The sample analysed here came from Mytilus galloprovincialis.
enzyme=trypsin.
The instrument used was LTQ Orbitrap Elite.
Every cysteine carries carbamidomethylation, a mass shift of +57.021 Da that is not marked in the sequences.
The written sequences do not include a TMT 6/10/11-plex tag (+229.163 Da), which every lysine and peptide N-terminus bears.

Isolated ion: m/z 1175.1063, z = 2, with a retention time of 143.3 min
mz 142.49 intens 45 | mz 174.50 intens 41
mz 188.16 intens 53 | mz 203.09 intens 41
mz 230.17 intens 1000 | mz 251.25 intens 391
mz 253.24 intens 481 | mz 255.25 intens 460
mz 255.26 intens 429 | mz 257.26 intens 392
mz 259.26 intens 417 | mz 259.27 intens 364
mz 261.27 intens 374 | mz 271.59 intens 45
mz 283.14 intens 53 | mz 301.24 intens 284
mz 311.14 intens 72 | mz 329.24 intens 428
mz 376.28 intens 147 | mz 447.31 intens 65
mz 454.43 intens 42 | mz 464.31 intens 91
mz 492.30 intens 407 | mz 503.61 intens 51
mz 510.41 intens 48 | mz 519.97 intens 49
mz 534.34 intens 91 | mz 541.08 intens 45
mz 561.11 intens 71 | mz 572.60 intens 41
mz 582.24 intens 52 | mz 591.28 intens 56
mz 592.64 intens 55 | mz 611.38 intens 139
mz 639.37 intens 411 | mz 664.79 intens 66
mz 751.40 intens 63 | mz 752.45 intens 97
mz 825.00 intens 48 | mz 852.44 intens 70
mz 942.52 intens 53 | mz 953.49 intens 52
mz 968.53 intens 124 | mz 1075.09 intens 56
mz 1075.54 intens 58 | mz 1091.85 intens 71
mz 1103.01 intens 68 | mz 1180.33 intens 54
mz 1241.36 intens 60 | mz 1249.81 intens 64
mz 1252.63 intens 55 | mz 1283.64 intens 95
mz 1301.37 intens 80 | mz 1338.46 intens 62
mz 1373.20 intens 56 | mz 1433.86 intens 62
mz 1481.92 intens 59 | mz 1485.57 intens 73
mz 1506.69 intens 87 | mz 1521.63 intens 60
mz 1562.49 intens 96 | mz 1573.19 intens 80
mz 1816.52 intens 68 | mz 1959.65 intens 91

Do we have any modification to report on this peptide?
No, none to report.

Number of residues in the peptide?
17 residues in total.

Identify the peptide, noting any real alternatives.
VYFITDEGELTTGCSAK
Assignment confidence: 0.99

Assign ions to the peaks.
376.28 y(1) +K, 447.31 y(2) +A, 534.34 y(3) +S, 751.40 y(5) +GC, 852.44 y(6) +T, 953.49 y(7) +T, 1252.63 y(10) +GEL, 329.24 b(1) +V, 492.30 b(2) +Y, 639.37 b(3) +F, 752.45 b(4) +I, 968.53 b(6) +TD, 1283.64 b(9) +EGE, 301.24 a(1), 464.31 a(2), 611.38 a(3), 230.17 whole tag

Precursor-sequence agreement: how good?
The error is +0.2 ppm relative to the theoretical m/z of 1175.1061.

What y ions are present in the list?
y1, y2, y3, y5, y6, y7 and y10.